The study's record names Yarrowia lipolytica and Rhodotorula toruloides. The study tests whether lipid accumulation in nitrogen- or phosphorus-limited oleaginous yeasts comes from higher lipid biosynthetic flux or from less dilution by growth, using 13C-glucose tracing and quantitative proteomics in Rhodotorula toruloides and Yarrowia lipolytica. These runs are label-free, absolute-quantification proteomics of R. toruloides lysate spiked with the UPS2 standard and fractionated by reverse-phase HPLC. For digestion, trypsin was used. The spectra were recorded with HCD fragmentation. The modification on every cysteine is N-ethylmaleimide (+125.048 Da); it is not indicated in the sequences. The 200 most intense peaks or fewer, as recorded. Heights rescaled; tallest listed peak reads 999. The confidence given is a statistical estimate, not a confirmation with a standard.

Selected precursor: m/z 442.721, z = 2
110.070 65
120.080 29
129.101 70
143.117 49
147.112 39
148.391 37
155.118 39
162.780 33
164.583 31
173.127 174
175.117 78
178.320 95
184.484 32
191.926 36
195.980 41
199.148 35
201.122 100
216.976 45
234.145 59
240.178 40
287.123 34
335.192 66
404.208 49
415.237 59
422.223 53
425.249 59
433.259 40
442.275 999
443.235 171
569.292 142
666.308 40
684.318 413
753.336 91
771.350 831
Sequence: LSDFSTSK
How sure: very strong, 99%
Bonds covered: 7 of 7
Residues whose order the peaks leave open: none
Ion assignments: 120.080 = imm(F), 129.101 = y1-H2O, 147.112 = y1, 173.127 = a2, 201.122 = b2, 234.145 = y2, 335.192 = y3, 422.223 = y4, 569.292 = y5, 666.308 = y6-H2O, 684.318 = y6, 753.336 = y7-H2O, 771.350 = y7